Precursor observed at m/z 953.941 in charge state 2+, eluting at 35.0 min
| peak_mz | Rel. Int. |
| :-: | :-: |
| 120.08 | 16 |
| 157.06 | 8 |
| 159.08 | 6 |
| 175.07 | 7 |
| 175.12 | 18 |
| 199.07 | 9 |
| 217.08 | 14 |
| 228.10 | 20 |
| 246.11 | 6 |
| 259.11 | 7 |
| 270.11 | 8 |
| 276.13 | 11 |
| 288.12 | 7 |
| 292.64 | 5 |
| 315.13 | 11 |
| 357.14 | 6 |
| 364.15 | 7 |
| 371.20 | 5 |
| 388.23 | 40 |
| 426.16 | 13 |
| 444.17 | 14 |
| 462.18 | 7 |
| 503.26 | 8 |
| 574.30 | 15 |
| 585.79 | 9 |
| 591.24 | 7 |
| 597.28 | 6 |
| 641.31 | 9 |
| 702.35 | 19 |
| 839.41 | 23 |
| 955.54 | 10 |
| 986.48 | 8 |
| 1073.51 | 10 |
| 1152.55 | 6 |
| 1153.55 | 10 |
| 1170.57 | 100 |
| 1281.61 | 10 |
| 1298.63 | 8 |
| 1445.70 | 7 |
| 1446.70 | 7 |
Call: SSASEFQPSFHQADNVR (0.99)
Modifications: none; Formula: C81H119N25O29; Theoretical neutral mass: 1905.8606 Da; Bonds covered: 13 of 16; Protein match: CREB-regulated transcription coactivator 3 (CRTC3, Q6UUV7); Organism: Homo sapiens; Neutral mass: 1905.867 Da
Annotated peaks:
120.08 Imm-F
157.06 b2-H2O
159.08 internal SA
175.07 b2
175.12 y1
199.07 internal SE-H2O
217.08 internal SE
228.10 b3-H2O
246.11 b3
270.11 internal ASE-H2O
276.13 internal FQ
288.12 internal ASE
315.13 b4-H2O
364.15 internal SEF
371.20 y3-NH3
388.23 y3
444.17 b5-H2O
462.18 b5
503.26 y4
574.30 y5
585.79 y10^2
591.24 b6-H2O
597.28 internal PSFHQ
641.31 y11-NH3^2
702.35 y6
839.41 y7
986.48 y8
1073.51 y9
1152.55 y10-H2O
1153.55 y10-NH3
1170.57 y10
1281.61 y11-NH3
1298.63 y11
1445.70 y12
1446.70 y12 13C

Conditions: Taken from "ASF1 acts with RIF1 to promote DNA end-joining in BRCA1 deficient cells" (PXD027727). The biological source of the sample is Homo sapiens. Streptavidin then S-protein tandem affinity purification from NETN lysates; SDS-PAGE, Coomassie bands excised, in-gel trypsin digestion; nano RP-HPLC 5-35% acetonitrile gradient; Q Exactive HF positive mode DDA; Mascot search. Experimental condition: strain: HEK293T; material: cells; genotype: overexpression of SFB-tagged ASF1A; treatment: bait: SFB-ASF1A; extract: tandem affinity purification. The proteins underwent trypsin digestion. Data were collected with HCD fragmentation on Q Exactive HF.